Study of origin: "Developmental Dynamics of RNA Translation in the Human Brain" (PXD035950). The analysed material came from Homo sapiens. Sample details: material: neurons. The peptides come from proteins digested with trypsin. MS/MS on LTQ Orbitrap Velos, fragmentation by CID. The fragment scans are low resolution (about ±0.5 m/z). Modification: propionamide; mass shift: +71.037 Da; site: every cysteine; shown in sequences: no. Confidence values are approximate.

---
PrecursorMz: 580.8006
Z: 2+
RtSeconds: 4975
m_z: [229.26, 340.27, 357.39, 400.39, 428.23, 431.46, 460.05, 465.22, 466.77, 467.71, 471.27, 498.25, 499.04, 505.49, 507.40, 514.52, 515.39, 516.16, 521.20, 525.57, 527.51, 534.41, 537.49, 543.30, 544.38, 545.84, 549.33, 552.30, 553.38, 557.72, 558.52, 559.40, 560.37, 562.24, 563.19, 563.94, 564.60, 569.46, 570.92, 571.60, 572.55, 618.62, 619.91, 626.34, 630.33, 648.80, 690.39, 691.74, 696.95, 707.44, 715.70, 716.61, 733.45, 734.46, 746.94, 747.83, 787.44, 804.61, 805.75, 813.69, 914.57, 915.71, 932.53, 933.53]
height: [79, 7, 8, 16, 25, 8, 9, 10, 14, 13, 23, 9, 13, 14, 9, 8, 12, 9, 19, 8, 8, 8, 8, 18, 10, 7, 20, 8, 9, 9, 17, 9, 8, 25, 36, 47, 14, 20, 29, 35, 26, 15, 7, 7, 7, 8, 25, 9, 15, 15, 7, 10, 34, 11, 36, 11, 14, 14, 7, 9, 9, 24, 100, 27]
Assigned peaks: 229.26 = y2, 340.27 = y3-NH3, 357.39 = y3, 428.23 = b5, 471.27 = y4, 543.30 = b6, 571.60 = precursor-H2O++, 690.39 = b7, 733.45 = y6, 734.46 = y6 M+1, 787.44 = b8-NH3, 804.61 = b8, 805.75 = b8 M+1, 914.57 = b9-H2O, 932.53 = b9, 933.53 = b9 M+1
Peptide call: LSGGIDFNQPL [0.99]
Calculated monoisotopic mass: 1159.5873 Da
Mass error: -0.6 ppm
Share of listed intensity explained: 40%
Source protein: PDZ and LIM domain protein 3 (PDLIM3, Q53GG5)
Position in protein: 17-27
Residues the ladder does not order: L1-I5, P10-L11